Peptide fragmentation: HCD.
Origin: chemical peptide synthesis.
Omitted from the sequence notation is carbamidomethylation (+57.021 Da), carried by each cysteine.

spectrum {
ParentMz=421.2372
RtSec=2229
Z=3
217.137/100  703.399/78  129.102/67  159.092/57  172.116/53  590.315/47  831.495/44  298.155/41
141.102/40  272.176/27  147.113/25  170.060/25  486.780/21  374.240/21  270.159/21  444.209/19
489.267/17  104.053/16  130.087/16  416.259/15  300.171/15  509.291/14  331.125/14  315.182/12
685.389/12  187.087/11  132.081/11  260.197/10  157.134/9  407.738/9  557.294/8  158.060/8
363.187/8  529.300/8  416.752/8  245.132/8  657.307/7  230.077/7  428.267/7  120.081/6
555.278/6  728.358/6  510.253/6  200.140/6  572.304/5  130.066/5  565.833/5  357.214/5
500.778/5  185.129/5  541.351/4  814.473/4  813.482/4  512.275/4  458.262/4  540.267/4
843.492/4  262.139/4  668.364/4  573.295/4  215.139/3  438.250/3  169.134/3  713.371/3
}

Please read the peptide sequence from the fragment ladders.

At charge 3+, a precursor m/z of 421.2372 gives a neutral mass of 1260.690 Da.

y-ion series, C-terminus onward, starting at 19.018 (water plus a proton):
y1 147.113: +128.095 = K
y2 260.197: +113.084 = L/I
y3 374.240: +114.043 = N
y4 489.267: +115.027 = D
y5 590.315: +101.048 = T
y6 703.399: +113.084 = L/I
y7 831.495: +128.096 = K
Delta (MH+ - last y): 430.20 = unidentified residues

Together the steps give <430.20>KLTDNLK, with each open stretch written as its mass. Each L may be isoleucine.

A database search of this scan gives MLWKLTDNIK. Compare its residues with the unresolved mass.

MLW accounts for the 430.20 gap (calc. 430.204).
Whole peptide: calculated 1260.690 Da, measured 1260.690.

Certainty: 0.99
What each peak is:
m/z 104.053: immonium M
m/z 129.102: y1-H2O
m/z 130.087: y1-NH3
m/z 147.113: y1
m/z 159.092: immonium W
m/z 215.139: int LT
m/z 217.137: a2
m/z 230.077: int DN
m/z 245.132: b2
m/z 260.197: y2
m/z 272.176: int LW-CO
m/z 300.171: int LW
m/z 315.182: int WK
m/z 331.125: int TDN
m/z 357.214: y3-NH3
m/z 374.240: y3
m/z 407.738: y7-NH3(2+)
m/z 428.267: int LWK
m/z 444.209: int LTDN
m/z 458.262: int KLTD
m/z 489.267: y4
m/z 500.778: y8-NH3(2+)
m/z 509.291: y8(2+)
m/z 541.351: int LWKL
m/z 565.833: y9(2+)
m/z 572.304: y5-H2O
m/z 590.315: y5
m/z 685.389: y6-H2O
m/z 703.399: y6
m/z 813.482: y7-H2O
m/z 814.473: y7-NH3
m/z 831.495: y7